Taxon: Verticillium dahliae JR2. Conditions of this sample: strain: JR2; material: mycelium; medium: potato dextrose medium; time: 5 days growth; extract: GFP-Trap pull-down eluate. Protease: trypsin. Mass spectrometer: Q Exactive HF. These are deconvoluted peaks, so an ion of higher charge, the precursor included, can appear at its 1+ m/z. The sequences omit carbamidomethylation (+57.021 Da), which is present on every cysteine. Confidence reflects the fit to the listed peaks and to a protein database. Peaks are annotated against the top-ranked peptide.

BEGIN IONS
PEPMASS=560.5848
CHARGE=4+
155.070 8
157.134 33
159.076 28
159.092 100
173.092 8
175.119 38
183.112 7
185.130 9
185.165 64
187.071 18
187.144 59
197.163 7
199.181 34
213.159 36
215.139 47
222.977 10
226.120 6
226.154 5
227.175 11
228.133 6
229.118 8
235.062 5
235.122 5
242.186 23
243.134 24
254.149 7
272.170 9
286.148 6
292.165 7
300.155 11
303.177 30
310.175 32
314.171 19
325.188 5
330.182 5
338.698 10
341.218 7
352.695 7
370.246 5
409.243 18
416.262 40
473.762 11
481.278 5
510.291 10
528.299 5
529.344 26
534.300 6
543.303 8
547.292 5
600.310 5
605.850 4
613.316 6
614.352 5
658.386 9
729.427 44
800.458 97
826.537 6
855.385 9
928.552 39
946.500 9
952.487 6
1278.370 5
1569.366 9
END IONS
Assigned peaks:
175.119 y1 +R
303.177 y2 +Q
416.262 y3 +L
529.344 y4 +I
658.386 y5 +E
729.427 y6 +A
800.458 y7 +A
928.552 y8 +K
614.352 y11 2+ +EGI
213.159 b2 +VL
826.537 b8
286.148 y2-NH3
605.850 y11-NH3 2+
185.165 a2
159.076 int. AS
187.071 int. EG
199.181 int. LI-CO
215.139 int. EI-CO
227.175 int. LI
242.186 int. IK
243.134 int. EI
300.155 int. EGI
314.171 int. AEI
370.246 int. GIKA
159.092 W immonium
Matches:
* VLIKIASTWEGIKAAEILQR - confident
Modifications: none | Elemental formula: C103H175N27O28 | Error: +0.0 ppm | Share of listed intensity explained: 67% | Backbone bonds with an ion: 11 of 19 | Source protein: Transaldolase (BJF96_g5255, A0A444RSW9) | Residues: 130-149 | Species: Verticillium dahliae | Observed mass: 2238.310 Da | Order taken from the database: V1-L2, I3-T8, E10-I12